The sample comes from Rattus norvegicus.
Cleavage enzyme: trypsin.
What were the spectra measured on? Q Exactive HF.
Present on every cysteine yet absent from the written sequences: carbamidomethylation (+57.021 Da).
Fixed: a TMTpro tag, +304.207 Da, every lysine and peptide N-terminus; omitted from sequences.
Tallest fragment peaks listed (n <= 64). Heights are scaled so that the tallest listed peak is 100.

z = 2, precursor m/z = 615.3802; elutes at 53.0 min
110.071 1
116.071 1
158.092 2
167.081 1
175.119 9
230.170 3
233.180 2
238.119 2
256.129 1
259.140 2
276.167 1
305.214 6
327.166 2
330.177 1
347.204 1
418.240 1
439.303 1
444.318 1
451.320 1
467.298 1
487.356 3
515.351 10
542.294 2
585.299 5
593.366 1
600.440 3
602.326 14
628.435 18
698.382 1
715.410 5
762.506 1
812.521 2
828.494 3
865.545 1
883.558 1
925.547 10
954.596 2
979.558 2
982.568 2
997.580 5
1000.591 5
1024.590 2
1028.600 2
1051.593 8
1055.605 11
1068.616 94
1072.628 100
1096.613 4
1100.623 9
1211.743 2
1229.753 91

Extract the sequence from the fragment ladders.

The precursor m/z of 615.3802 at charge 2+ translates to a neutral mass of 1228.746 Da.

From the C-terminus, the y series, with water plus one proton (19.018) as its origin:
y1 175.119: +156.101 = R
y2 276.167: +101.048 = T
y3 347.204: +71.037 = A
y4 418.240: +71.036 = A
y6 602.326: +184.086 = tentatively P + S, order unknown
y7 715.410: +113.084 = L/I
y8 828.494: +113.084 = L/I
Beyond the last y ion, up to the whole peptide (MH+): 401.26 = P with the terminal +304.21

b ladder as read from the N-terminus, with a proton (1.007) as the base:
b2 515.351: +514.344 = tentatively L/I + P, after taking off the terminal +304.21, order unknown
b3 628.435: +113.084 = L/I
b5 812.521: +184.086 = tentatively P + S, order unknown
b6 883.558: +71.037 = A
b7 954.596: +71.038 = A
End of the b ladder to MH+ - H2O: 257.15 = tentatively R + T, order unknown

Combined: PLL<184.086>AATR. These steps give only the mass of each gap. Each L may be isoleucine.

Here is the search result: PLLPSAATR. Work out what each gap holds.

- PS: calculated 184.085, observed 184.086
Whole peptide: calculated 1228.746 Da, measured 1228.746.

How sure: near certain, 99%
Assigned peaks:
m/z 158.092: y1-17
m/z 175.119: y1
m/z 259.140: y2-17
m/z 276.167: y2
m/z 305.214: whole tag
m/z 330.177: y3-17
m/z 347.204: y3
m/z 418.240: y4
m/z 487.356: a2
m/z 515.351: b2
m/z 585.299: y6-17
m/z 600.440: a3
m/z 602.326: y6
m/z 628.435: b3
m/z 698.382: y7-17
m/z 715.410: y7
m/z 812.521: b5
m/z 828.494: y8
m/z 865.545: b6-18
m/z 883.558: b6
m/z 954.596: b7
m/z 1229.753: prec